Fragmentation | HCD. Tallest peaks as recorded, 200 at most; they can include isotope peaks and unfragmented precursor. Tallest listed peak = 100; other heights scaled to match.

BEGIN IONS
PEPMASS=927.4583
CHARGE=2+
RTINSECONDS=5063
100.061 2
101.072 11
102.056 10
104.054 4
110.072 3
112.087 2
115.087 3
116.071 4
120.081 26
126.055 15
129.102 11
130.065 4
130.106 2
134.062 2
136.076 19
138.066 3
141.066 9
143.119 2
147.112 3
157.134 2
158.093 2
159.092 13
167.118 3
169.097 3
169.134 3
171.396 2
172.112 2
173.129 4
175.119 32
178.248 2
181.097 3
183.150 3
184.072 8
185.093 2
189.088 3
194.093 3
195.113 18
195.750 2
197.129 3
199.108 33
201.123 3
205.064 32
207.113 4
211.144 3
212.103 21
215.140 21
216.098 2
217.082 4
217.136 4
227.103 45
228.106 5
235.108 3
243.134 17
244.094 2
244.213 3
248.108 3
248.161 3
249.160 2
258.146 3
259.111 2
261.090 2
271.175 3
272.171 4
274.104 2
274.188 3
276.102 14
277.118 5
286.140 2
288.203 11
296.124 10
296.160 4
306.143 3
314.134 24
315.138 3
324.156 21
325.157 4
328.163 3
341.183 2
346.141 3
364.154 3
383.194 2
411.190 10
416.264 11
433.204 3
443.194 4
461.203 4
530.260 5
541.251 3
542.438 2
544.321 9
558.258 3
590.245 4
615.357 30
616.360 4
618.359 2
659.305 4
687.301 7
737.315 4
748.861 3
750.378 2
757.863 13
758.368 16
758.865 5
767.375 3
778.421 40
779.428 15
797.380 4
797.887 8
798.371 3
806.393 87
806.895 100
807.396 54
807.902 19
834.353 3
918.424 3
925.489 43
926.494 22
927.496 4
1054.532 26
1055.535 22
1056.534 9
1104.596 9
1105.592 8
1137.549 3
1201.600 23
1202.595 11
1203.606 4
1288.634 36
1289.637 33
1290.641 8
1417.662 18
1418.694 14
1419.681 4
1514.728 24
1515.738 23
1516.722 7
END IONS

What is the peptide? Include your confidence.
IEPPESFEFYAQQLR
Confidence: confident, 99%

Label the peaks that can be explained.
101.07 immonium Q, 102.06 immonium E, 112.09 immonium R-NH3, 120.08 immonium F, 136.08 immonium Y, 158.09 y1-NH3, 167.12 int(PP-CO), 175.12 y1, 189.09 int(ES-CO), 195.11 int(PP), 199.11 int(EP-CO), 207.11 int(SF-CO), 215.14 a2, 217.08 int(ES), 227.10 int(EP), 228.11 int(EP) M+1, 235.11 int(SF), 243.13 b2, 271.18 y2-NH3, 277.12 int(FE), 288.20 y2, 296.12 int(PES-H2O), 306.14 int(EPP-H2O), 314.13 int(PES), 315.14 int(PES) M+1, 324.16 int(EPP), 325.16 int(EPP) M+1, 328.16 int(AQQ), 411.19 int(PPES), 416.26 y3, 461.20 int(PESF), 544.32 y4, 558.26 int(PPESF), 590.25 int(PESFE), 615.36 y5, 616.36 y5 M+1, 687.30 int(PPESFE), 737.32 int(PESFEF), 748.86 y12-H2O++, 757.86 y12++, 758.37 y12++ M+1, 758.87 y12++ M+2, 778.42 y6, 779.43 y6 M+1, 797.89 y13-NH3++, 806.39 y13++, 806.90 y13++ M+1, 807.40 y13++ M+2, 807.90 y13++ M+3, 925.49 y7, 926.49 y7 M+1, 927.50 y7 M+2, 1054.53 y8, 1055.54 y8 M+1, 1056.53 y8 M+2, 1201.60 y9, 1202.60 y9 M+1, 1203.61 y9 M+2, 1288.63 y10, 1289.64 y10 M+1, 1290.64 y10 M+2, 1514.73 y12, 1515.74 y12 M+1

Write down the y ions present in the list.
y1, y2, y3, y4, y5, y6, y7, y8, y9, y10, y12 and y13.

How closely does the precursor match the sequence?
The calculated value is m/z 927.4571, and the resulting error is +1.3 ppm.

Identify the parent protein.
Leucine-rich PPR motif-containing protein, mitochondrial (LRPPRC, P42704), residues 1373 to 1387.